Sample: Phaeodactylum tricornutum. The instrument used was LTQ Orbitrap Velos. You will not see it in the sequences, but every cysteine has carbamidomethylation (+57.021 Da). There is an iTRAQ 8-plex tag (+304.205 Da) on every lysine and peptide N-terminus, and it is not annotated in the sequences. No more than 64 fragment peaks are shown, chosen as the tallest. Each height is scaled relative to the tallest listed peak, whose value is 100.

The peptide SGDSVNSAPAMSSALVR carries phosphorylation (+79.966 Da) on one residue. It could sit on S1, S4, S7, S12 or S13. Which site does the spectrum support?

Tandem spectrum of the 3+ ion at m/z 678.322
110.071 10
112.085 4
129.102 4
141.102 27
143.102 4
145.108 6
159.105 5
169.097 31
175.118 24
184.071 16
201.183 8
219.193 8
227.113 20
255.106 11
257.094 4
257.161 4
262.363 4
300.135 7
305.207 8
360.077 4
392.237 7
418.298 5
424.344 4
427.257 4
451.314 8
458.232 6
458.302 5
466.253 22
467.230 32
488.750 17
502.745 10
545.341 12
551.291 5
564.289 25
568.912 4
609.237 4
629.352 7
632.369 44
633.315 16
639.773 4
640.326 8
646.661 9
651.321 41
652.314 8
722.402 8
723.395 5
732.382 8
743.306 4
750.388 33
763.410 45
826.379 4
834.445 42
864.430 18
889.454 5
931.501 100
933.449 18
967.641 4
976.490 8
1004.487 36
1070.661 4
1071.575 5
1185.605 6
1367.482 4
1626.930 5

The observation of b4 at 651.321, b5 at 750.388 and b6 at 864.430 is consistent with S7 and inconsistent with S4. The assignment to S7 agrees with y6 at 632.369, y7 at 763.410 and y9 at 931.501, while the assignment to S12 does not. Ion evidence (b3 at 564.289, b4 at 651.321 and b5 at 750.388) fits S7, not S1. It sits on S7: SGDSVNS[+79.9663]APAMSSALVR.

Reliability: 99%
Assignments:
- 112.085: immonium R-NH3
- 141.102: AP-CO internal
- 169.097: AP internal
- 175.118: y1
- 257.161: y2-NH3
- 300.135: PAM internal
- 305.207: tag ion
- 392.237: b1
- 458.302: y4
- 466.253: y9 2+
- 545.341: y5
- 564.289: b3
- 632.369: y6
- 633.315: b4-H2O
- 651.321: b4
- 652.314: b4 iso1
- 722.402: a5
- 723.395: a5 iso1
- 732.382: b5-H2O
- 750.388: b5
- 763.410: y7
- 834.445: y8
- 864.430: b6
- 931.501: y9
- 933.449: b7-H3PO4
- 1004.487: b8-H3PO4
- 1185.605: y12-H3PO4